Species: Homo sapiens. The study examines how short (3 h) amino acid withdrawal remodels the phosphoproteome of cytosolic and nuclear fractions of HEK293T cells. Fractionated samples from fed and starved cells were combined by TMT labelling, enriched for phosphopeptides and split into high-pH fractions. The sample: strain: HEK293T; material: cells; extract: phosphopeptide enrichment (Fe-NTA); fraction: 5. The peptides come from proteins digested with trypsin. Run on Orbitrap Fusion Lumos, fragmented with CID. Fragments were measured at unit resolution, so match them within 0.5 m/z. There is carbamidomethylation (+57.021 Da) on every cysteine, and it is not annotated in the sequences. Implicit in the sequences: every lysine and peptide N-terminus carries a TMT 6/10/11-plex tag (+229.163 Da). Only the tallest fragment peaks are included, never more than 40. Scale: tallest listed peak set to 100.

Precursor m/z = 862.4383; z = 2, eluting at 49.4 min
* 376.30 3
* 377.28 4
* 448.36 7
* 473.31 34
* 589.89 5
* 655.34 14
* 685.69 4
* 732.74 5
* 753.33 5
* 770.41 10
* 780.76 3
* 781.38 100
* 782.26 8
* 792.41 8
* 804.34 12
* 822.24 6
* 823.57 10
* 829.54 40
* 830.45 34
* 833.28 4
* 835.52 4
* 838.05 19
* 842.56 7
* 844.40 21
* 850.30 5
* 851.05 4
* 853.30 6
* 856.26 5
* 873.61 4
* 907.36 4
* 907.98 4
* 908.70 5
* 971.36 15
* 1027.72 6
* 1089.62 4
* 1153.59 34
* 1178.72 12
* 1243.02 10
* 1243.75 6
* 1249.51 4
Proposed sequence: M(ox)APPVDDLS(ph)PK
Confidence in the match: 0.99
Share of listed intensity explained: 33%
Measured neutral mass: 1722.862 Da
Order not fixed by the main ion series: P3-D6, L8-S9
Peak assignments:
  376.30 y1
  473.31 y2
  753.33 y4
  377.28 b1
  448.36 b2
  856.26 b6
  971.36 b7
  655.34 y4-H3PO4
  770.41 y5-H3PO4
  850.30 y5-H2O
  1178.72 y9-H3PO4
  589.89 y9-H3PO4(2+)
  1249.51 y10-H3PO4
  1153.59 b9-H3PO4
  853.30 prec-H2O(2+)